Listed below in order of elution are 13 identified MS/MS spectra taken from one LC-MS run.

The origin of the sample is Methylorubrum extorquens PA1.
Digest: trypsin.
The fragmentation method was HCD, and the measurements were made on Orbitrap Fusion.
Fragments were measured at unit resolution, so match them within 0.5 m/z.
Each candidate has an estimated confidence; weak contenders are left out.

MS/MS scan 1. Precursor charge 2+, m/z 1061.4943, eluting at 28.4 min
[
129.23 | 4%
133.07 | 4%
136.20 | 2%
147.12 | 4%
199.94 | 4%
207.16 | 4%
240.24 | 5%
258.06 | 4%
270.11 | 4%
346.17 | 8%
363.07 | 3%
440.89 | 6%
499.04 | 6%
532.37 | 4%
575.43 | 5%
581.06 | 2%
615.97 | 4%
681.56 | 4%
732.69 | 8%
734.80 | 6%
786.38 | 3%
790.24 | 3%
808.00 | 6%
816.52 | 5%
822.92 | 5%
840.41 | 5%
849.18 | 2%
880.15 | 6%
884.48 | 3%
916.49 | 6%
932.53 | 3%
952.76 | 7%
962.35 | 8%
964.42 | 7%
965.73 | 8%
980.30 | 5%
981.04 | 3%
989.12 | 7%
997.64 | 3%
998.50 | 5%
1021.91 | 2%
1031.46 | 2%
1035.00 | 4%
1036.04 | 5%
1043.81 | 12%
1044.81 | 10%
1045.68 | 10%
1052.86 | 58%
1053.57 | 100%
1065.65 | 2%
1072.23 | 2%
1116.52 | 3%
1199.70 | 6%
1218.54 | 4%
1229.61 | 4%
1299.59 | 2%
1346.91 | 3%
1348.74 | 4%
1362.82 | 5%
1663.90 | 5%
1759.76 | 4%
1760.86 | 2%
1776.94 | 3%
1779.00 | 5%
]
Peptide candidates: {"QAYEQGVETARENANDAQK": "98%"}
PTMs: none; Calculated mass: 2120.9723 Da; Error: +0.8 ppm; Species: Methylorubrum extorquens
Ions assigned:
136.20 imm. Y
147.12 y1
199.94 b2
258.06 y2-NH3
346.17 y3 or b3-NH3
363.07 b3
575.43 y5
962.35 y17 2+
997.64 y18 2+
1052.86 precursor-H2O 2+
1116.52 y10
1199.70 y11-H2O
1362.82 b12
1776.94 b16

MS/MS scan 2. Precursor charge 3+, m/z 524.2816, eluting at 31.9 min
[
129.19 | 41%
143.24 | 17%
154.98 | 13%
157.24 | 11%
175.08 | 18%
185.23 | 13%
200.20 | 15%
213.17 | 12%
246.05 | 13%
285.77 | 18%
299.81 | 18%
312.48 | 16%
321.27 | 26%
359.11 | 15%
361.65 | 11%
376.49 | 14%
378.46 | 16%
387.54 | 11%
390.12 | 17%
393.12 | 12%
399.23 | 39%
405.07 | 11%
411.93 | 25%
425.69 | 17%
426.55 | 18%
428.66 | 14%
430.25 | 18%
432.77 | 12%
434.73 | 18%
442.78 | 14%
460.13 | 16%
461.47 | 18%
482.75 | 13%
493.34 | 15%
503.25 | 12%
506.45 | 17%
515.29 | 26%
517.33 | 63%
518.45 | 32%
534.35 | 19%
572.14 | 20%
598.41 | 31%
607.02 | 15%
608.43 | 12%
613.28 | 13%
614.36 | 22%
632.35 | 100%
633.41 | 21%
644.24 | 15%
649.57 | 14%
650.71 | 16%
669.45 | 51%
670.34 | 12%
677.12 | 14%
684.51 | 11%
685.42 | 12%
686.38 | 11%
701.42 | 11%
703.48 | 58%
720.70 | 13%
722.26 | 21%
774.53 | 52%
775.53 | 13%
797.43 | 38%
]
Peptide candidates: {"ALRQEAQAADSALAR": "99%"}
PTMs: none; Calculated mass: 1569.8223 Da; Error: +0.4 ppm
Ions assigned:
157.24 a2 or y1-H2O
175.08 y1
185.23 b2
246.05 y2
299.81 b5 2+
359.11 y3
399.23 b7 2+
430.25 y4
434.73 b8 2+
517.33 y5
598.41 b5
607.02 b12 2+ or y12-H2O 2+
614.36 y6-H2O
632.35 y6
633.41 y6 isotope
669.45 b6
670.34 b6 isotope
703.48 y7
774.53 y8
775.53 y8 isotope
797.43 b7

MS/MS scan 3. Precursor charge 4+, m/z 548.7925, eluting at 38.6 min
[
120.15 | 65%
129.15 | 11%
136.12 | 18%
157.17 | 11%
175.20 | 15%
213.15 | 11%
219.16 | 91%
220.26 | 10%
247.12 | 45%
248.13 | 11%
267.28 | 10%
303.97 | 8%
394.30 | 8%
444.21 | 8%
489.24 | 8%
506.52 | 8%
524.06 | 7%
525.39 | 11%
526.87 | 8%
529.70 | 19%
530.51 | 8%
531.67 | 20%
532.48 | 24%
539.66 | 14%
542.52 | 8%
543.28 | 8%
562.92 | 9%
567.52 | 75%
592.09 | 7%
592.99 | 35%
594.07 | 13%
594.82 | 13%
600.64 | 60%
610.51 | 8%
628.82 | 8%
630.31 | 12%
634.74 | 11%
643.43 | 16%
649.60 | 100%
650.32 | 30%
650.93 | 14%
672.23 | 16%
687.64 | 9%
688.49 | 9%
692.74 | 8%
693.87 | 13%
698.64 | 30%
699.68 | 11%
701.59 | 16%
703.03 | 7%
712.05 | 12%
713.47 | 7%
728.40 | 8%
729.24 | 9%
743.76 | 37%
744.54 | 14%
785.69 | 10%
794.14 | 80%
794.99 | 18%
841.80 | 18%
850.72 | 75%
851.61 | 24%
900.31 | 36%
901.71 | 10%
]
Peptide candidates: {"VFFVLTGEDRKPAKDDAQR": "99%"}
PTMs: none; Calculated mass: 2191.1386 Da; Error: +1.1 ppm
Ions assigned:
120.15 imm. F
157.17 y1-H2O
175.20 y1
219.16 a2
247.12 b2
394.30 b3
489.24 y4
567.52 y15 3+
592.99 y10 2+
600.64 y16 3+
649.60 y17 3+
650.32 y11 2+
698.64 y18 3+
743.76 y13 2+
794.14 y14 2+
850.72 y15 2+
900.31 y8 or y16 2+

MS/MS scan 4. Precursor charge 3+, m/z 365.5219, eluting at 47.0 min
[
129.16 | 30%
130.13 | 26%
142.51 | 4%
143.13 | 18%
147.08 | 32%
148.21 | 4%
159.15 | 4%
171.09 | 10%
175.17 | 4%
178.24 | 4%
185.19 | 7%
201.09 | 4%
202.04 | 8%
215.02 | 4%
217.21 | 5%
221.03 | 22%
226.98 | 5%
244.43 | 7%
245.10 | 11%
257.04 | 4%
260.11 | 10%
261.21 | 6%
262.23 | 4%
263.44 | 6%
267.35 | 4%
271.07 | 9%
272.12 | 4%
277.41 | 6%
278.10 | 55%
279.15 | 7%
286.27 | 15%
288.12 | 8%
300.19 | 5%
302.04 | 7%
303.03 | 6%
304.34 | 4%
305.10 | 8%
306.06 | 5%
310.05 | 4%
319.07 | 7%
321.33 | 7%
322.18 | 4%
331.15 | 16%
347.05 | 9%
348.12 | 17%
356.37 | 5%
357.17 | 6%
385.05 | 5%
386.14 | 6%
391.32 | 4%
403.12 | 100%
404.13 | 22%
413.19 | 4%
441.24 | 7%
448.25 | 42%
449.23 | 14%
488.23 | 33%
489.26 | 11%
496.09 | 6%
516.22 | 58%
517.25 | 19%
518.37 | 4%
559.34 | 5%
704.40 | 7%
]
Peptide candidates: {"MRDLMGIMK": "99%"}
PTMs: none; Calculated mass: 1093.5446 Da; Error: -0.7 ppm
Ions assigned:
129.16 y1-H2O
147.08 y1
260.11 a2 or y2-H2O
271.07 b2-NH3
278.10 y2
288.12 b2
347.05 y6 2+
386.14 b3-NH3
403.12 b3
448.25 y4
449.23 y4 isotope
516.22 b4
517.25 b4 isotope
704.40 b6

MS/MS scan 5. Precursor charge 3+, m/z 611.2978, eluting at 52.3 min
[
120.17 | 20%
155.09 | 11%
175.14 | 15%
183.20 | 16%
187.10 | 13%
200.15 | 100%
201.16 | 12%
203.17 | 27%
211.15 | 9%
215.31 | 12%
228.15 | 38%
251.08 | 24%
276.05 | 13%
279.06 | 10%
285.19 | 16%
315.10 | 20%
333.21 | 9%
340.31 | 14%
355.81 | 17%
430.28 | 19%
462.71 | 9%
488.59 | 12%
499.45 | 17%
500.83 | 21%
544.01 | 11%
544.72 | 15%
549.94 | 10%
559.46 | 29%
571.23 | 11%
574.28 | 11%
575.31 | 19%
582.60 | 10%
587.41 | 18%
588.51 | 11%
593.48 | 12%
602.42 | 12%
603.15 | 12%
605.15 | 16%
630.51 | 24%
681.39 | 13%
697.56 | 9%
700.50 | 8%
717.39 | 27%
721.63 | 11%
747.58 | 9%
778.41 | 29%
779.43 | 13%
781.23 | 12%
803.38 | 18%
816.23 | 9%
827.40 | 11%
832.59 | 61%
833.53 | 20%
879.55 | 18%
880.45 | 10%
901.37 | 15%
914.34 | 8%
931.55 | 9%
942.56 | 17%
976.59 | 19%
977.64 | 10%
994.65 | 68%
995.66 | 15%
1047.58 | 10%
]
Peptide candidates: {"QASQTAQADVDSAEAALR": "99%"}
PTMs: none; Calculated mass: 1830.8708 Da; Error: +0.4 ppm
Ions assigned:
175.14 y1
183.20 b2-NH3
200.15 b2
430.28 y4
500.83 b10 2+
559.46 y5 or y11 2+
587.41 b6
630.51 y6
700.50 y7-NH3 or y14-H2O 2+
717.39 y7
832.59 y8
833.53 y8 isotope
901.37 b9
931.55 y9

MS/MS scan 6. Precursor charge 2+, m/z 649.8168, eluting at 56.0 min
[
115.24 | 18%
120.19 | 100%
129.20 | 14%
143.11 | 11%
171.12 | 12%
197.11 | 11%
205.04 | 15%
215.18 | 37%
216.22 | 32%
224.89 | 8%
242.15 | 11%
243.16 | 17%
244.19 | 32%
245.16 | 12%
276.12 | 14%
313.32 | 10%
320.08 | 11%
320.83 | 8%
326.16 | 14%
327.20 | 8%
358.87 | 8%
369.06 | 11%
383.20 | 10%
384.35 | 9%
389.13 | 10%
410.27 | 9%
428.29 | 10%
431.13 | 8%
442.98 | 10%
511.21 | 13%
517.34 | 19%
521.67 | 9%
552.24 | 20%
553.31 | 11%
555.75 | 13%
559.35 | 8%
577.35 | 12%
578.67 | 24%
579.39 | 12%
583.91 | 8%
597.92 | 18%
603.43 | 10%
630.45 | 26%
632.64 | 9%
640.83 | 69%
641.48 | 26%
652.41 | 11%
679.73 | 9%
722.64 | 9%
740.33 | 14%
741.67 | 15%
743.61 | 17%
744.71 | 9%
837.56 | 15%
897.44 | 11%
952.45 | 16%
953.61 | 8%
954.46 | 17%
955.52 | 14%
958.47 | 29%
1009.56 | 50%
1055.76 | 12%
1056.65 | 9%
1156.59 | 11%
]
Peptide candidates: {"AAFGDDAVYLEK": "99%"}
PTMs: none; Calculated mass: 1297.6190 Da; Error: +0.0 ppm; Species: Methylorubrum extorquens
Ions assigned:
120.19 imm. F
143.11 b2
276.12 y2
389.13 y3
552.24 y4
559.35 b6-H2O
577.35 b6
640.83 precursor-H2O 2+
837.56 y7
952.45 y8
953.61 y8 isotope
1009.56 y9
1156.59 y10

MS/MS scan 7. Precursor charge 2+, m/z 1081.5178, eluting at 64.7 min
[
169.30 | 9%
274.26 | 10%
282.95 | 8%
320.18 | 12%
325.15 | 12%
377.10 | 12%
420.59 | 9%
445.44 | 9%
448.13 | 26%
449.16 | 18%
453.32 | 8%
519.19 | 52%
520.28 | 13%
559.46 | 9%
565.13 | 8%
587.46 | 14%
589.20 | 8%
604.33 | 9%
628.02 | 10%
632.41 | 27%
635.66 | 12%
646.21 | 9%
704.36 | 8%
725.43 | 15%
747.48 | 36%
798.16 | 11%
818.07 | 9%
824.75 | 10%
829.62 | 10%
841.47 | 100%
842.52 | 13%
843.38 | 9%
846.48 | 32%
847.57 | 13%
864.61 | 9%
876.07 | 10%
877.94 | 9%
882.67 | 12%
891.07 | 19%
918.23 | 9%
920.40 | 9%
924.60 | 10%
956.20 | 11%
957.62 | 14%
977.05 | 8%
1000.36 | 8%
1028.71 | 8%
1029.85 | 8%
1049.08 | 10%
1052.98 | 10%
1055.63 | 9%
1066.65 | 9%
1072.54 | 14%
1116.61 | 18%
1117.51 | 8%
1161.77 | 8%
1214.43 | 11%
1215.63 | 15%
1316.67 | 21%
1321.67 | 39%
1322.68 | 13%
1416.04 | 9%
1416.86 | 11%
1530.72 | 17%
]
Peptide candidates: {"(pyro)-QAHGAALDVTVC(cam)DPGLEAGAAR": "99%"}
PTMs: cyclisation to pyroglutamate on the N-terminus and carbamidomethylation on C12; Calculated mass: 2161.0222 Da; Error: -0.5 ppm; Species: Methylorubrum extorquens
Ions assigned:
320.18 b3
377.10 b4
445.44 y5
448.13 b5
519.19 b6
520.28 b6 isotope
604.33 a7
632.41 b7
747.48 b8
841.47 y9
842.52 y9 isotope
846.48 b9
847.57 b9 isotope
1028.71 b11-H2O
1072.54 precursor-H2O 2+
1116.61 y11
1117.51 y11 isotope
1215.63 y12
1316.67 y13
1321.67 b13
1322.68 b13 isotope
1530.72 y15

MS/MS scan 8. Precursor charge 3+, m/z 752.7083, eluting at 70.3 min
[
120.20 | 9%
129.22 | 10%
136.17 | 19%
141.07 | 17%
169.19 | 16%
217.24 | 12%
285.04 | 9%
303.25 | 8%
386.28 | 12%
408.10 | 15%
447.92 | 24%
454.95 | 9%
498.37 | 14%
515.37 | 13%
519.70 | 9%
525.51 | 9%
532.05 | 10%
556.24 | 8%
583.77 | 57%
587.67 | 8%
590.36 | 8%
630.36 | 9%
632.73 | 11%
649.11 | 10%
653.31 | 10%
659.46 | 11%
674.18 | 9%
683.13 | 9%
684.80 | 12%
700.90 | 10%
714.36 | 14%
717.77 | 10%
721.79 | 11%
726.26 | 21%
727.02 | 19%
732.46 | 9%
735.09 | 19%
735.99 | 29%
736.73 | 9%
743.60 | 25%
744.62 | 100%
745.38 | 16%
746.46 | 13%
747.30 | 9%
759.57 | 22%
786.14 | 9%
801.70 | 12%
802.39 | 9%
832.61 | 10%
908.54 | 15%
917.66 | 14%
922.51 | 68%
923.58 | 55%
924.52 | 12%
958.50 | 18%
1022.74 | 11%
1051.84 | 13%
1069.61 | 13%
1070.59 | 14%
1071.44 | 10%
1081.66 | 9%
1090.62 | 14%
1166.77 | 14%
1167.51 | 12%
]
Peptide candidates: {"VYGVHLGPVPAPFYEDENPR": "99%"}
PTMs: none; Calculated mass: 2255.1011 Da; Error: +0.9 ppm
Ions assigned:
120.20 imm. F
136.17 imm. Y
386.28 y3
498.37 y4-NH3
515.37 y4
556.24 b5
583.77 y9 2+
630.36 y5
717.77 y12 2+
759.57 y6
922.51 y7
1069.61 y8
1090.62 b11
1166.77 y9

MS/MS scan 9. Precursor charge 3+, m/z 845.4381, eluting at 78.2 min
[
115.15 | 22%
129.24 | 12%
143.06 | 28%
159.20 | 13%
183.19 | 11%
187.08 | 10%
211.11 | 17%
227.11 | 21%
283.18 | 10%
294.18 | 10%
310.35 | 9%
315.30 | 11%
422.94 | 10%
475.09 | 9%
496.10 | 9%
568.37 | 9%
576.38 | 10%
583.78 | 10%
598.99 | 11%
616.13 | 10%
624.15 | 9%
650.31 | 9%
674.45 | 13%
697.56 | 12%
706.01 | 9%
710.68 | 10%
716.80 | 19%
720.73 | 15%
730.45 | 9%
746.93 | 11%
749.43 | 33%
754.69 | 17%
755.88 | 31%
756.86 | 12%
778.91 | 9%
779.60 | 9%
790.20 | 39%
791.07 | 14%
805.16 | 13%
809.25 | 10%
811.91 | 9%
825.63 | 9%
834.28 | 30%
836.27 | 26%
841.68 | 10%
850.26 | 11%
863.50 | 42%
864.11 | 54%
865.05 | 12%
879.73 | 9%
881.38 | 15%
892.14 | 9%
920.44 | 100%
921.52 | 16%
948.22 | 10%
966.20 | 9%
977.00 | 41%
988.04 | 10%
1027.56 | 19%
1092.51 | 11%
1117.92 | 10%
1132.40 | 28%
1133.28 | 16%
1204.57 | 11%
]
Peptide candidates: {"AAEPLTILFASESGNSEKLAGDVSK": "90%"}
PTMs: none; Calculated mass: 2533.2912 Da; Error: +0.5 ppm
Ions assigned:
115.15 a2
143.06 b2
576.38 y6
754.69 y15 2+
790.20 y16 2+
863.50 y17 2+
920.44 y18 2+
1027.56 b10
1132.40 y22 2+
1204.57 y12

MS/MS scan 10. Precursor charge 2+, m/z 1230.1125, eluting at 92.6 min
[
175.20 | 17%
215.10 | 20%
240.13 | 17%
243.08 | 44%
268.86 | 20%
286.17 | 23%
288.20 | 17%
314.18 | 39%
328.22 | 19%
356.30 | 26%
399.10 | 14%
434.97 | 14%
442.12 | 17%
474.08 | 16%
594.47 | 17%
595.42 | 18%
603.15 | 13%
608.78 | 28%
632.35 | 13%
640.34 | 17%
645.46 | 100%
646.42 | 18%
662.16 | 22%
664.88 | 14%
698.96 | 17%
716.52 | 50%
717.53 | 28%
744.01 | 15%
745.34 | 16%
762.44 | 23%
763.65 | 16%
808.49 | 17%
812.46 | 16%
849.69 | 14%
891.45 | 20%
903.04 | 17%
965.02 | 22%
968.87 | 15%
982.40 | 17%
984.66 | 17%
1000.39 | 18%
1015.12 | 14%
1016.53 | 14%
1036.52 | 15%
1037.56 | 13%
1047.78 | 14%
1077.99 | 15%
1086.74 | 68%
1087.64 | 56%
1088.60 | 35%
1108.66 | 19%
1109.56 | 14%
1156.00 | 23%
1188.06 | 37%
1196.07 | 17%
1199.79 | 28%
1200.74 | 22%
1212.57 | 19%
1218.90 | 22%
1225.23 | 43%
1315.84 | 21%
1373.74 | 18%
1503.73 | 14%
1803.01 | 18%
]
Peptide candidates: {"GGGAIAAC(cam)GNAGGMDLPSSVAPFILR": "90%"}
PTMs: carbamidomethylation on C8; Calculated mass: 2458.2097 Da; Error: +0.3 ppm
Ions assigned:
175.20 y1
215.10 a4
243.08 b4
288.20 y2
328.22 a5
356.30 b5
640.34 b8-H2O
645.46 y5
646.42 y5 isotope
716.52 y6
717.53 y6 isotope
812.46 b10-NH3
1086.74 y10
1087.64 y10 isotope
1199.79 y11
1200.74 y11 isotope
1373.74 b16

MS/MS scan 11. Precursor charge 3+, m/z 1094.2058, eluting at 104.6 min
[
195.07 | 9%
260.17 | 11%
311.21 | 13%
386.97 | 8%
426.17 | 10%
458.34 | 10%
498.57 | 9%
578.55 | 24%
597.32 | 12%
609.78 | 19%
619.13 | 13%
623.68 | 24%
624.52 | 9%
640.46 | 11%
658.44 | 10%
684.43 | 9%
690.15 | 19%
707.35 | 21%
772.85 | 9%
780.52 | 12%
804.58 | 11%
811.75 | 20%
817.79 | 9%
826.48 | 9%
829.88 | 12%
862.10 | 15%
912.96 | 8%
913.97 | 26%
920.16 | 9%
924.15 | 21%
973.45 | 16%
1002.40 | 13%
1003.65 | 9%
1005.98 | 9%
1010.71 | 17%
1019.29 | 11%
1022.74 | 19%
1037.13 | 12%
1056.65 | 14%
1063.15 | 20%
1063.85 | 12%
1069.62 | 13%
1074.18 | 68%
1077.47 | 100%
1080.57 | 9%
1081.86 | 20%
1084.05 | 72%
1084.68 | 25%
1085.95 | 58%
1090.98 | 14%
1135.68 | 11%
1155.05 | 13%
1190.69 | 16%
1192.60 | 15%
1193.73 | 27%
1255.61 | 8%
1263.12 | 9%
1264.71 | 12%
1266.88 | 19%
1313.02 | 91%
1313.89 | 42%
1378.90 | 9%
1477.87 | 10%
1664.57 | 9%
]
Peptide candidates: {"LAGSSGANPFAC(cam)IAAGIAC(cam)LWGPAHGGANEAALK": "90%"}
PTMs: carbamidomethylation on C12 and carbamidomethylation on C19; Calculated mass: 3279.5917 Da; Error: +1.2 ppm; Species: Methylorubrum extorquens
Ions assigned:
260.17 y2
311.21 b4-H2O
658.44 b8
826.48 y16 2+
862.10 y17 2+
973.45 b11
1056.65 y33 3+
1135.68 y12
1155.05 y23 2+
1192.60 y13
1378.90 y14

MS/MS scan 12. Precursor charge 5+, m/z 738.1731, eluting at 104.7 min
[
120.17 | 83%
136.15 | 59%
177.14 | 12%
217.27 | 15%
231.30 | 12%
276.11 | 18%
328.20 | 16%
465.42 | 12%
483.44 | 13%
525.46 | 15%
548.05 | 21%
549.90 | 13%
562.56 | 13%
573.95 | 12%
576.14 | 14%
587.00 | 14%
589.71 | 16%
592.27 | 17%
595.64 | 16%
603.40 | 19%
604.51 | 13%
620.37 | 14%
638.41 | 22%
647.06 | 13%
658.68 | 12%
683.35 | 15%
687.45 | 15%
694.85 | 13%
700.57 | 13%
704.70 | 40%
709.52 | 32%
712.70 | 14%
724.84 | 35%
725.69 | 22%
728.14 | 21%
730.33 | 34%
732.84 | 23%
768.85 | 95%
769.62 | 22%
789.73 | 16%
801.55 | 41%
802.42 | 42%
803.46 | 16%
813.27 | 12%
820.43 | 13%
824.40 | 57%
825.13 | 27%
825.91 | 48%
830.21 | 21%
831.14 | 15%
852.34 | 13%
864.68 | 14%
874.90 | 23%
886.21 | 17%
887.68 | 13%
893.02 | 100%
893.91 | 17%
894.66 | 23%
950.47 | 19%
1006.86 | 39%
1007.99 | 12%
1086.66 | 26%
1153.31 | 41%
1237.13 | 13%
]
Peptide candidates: {"FIDNIPFYGFAVMC(cam)IDHPIVQDLVGHIEDRR": "90%"}
PTMs: carbamidomethylation on C14; Calculated mass: 3685.8174 Da; Error: +3.2 ppm; Species: Methylorubrum extorquens
Ions assigned:
120.17 imm. F
136.15 imm. Y
548.05 y9 2+
595.64 y15 3+
603.40 b5
683.35 b6-NH3
724.84 y18 3+
768.85 y19 3+
801.55 y20 3+
950.47 y16 2+
1006.86 y17 2+
1086.66 y18 2+
1237.13 y21 2+

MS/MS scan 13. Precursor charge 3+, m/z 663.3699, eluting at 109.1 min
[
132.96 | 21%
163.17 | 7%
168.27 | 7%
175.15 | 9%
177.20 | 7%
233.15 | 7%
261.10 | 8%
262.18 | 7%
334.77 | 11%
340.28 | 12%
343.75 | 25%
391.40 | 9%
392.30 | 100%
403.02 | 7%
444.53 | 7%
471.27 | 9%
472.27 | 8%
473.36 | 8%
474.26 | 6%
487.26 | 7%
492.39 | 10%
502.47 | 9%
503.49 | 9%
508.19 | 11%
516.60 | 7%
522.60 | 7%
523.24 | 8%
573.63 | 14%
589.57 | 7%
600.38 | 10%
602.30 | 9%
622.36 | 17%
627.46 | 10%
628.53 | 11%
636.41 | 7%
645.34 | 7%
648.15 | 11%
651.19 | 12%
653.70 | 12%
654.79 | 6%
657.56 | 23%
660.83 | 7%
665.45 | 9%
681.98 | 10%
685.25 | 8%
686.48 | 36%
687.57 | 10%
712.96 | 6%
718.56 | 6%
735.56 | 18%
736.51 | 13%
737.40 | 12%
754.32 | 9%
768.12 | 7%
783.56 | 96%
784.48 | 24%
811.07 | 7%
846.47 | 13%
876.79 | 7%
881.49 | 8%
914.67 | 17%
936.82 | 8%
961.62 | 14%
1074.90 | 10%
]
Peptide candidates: {"LFVLDFPELMPPTLISR": "99%"}
PTMs: none; Calculated mass: 1987.0853 Da; Error: +1.3 ppm; Species: Methylorubrum extorquens
Ions assigned:
175.15 y1
392.30 y7 2+
473.36 b4
589.57 y5
627.46 y11 2+
657.56 precursor-H2O 3+
686.48 y6
687.57 y6 isotope
735.56 b6
783.56 y7
784.48 y7 isotope
914.67 y8
961.62 b8